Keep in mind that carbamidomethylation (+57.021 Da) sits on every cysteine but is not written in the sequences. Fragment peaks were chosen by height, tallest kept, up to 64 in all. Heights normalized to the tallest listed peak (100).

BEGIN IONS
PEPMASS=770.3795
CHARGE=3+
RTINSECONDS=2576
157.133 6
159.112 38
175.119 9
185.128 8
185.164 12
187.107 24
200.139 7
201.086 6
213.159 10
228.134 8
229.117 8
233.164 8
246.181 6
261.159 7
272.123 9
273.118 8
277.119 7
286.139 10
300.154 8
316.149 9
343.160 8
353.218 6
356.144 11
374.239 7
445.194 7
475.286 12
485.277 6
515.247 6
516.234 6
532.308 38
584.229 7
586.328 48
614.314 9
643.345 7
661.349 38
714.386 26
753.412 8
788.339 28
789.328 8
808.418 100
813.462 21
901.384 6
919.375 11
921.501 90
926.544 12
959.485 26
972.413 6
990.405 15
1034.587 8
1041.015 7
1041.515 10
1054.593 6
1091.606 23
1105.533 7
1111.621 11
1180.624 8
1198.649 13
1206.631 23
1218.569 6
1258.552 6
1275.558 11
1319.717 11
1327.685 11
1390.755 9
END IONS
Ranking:
#1 SVEEASNAMALDGIIFEGTQVK (prob. 0.99)
PTMs: none
Elemental formula: C99H161N25O36S
Calculated monoisotopic mass: 2308.1257 Da
Bonds covered: 17 of 21
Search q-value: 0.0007
Neutral mass: 2308.117 Da
Residues whose order the peaks leave open: S1-V2, S6-A8, V21-K22
Marked peaks: 246.181 is y2 | 374.239 is y3 | 475.286 is y4 | 532.308 is y5 | 661.349 is y6 | 808.418 is y7 | 921.501 is y8 | 1034.587 is y9 | 1091.606 is y10 | 1206.631 is y11 | 1319.717 is y12 | 1390.755 is y13 | 187.107 is b2 | 316.149 is b3 | 445.194 is b4 | 516.234 is b5 | 788.339 is b8 | 919.375 is b9 | 1275.558 is b13 | 643.345 is y6-H2O | 972.413 is b10-H2O | 159.112 is a2 | 157.133 is int. AL-CO | 185.128 is int. AL | 200.139 is int. QV-CO | 201.086 is int. EA | 228.134 is int. QV | 229.117 is int. VE | 233.164 is int. IF-CO | 261.159 is int. IF | 273.118 is int. ASN | 277.119 is int. FE | 286.139 is int. LDG | 300.154 is int. ALD

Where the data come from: Derived from Nicotiana benthamiana. Digestion enzyme: trypsin. Instrument: Q Exactive; fragmentation: HCD.